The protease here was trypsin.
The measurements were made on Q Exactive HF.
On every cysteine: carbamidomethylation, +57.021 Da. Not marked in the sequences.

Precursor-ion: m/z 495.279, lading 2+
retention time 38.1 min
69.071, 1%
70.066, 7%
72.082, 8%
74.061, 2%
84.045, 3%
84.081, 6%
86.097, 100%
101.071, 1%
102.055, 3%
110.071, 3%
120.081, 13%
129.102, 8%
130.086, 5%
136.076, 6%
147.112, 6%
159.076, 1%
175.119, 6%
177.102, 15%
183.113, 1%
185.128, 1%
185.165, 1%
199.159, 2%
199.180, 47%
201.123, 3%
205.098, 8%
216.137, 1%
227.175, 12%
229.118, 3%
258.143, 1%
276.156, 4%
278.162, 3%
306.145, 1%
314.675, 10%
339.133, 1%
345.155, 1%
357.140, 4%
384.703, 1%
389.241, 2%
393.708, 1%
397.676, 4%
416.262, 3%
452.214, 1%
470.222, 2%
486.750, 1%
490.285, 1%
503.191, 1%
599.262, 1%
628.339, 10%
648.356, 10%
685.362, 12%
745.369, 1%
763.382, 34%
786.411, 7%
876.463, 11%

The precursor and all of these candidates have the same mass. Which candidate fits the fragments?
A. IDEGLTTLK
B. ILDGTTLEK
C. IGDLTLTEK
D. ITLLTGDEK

It's B: ILDGTTLEK. Matched b and y ions stand at 3 for A, 8 for B, 4 for C and 3 for D.

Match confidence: 0.99
Peak annotations:
ion	m/z
y1 +K	147.11
y2 +E	276.16
y3 +L	389.24
y4 +T	490.29
y6 +GT	648.36
y7 +D	763.38
y8 +L	876.46
b2 +IL	227.18
y1-H2O	129.10
y1-NH3	130.09
y2-H2O	258.14
y7-H2O	745.37
a2	199.18
internal-GT	159.08
internal-LD-CO	201.12
internal-LD	229.12
imm. T	74.06
imm. E-H2O	84.05
imm. K-NH3	84.08
imm. L/I	86.10
imm. E	102.06
Looks chimeric with: GFTGPDQLR (2+), giving y1 175.12, b2 205.10, b3 306.15, y3 416.26, y5 628.34, y6 685.36, y7 786.41